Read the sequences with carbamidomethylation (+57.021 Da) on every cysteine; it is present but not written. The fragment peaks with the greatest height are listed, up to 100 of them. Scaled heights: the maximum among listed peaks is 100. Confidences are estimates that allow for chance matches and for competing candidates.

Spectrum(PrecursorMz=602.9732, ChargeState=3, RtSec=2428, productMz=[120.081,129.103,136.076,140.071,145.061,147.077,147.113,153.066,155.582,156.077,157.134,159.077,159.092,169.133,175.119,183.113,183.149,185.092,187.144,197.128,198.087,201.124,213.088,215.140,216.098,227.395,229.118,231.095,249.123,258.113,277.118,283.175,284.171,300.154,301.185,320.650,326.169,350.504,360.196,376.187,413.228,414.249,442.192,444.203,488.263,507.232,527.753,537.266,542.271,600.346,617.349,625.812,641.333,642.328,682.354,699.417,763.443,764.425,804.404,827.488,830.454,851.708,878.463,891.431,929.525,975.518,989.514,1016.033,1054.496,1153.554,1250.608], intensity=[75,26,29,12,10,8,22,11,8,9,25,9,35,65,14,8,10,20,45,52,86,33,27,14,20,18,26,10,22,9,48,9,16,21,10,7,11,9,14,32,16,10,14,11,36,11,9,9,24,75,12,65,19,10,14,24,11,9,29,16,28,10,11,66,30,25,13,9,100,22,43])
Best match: GSAIDLPVYSYVEHTR
Estimated confidence: 99%
Mods: none
Chemical formula: C81H123N21O26
Precursor error: +1.6 ppm
Bonds covered: 12 of 15
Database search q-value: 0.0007
Protein's organism: Escherichia coli
Neutral mass: 1805.898 Da
Order not fixed by the main ion series: G1-S2, I4-D5, H14-T15
Peak identities: y1 = 175.119; y3 = 413.228; y4 = 542.271; y5 = 641.333; y6 = 804.404; y7 = 891.431; y8 = 1054.496; y8^2 = 527.753; y9 = 1153.554; y10 = 1250.608; y10^2 = 625.812; y11^2 = 682.354; b2 = 145.061; b3 = 216.098; b5 = 444.203; b3-H2O = 198.087; internal AID = 300.154; internal DLP = 326.169; Y immonium = 136.076

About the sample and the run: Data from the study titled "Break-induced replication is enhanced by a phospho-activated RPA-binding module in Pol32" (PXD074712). Organisms in this study: Escherichia coli and Saccharomyces cerevisiae. Conditions of this sample: material: recombinant Trx-Pol32 RBM (aa 248-264) fusion protein expressed in E. coli; treatment: in vitro kinase reaction with TAP-tagged Rim11. Proteins were digested with trypsin. These are HCD spectra acquired on Orbitrap Exploris 480.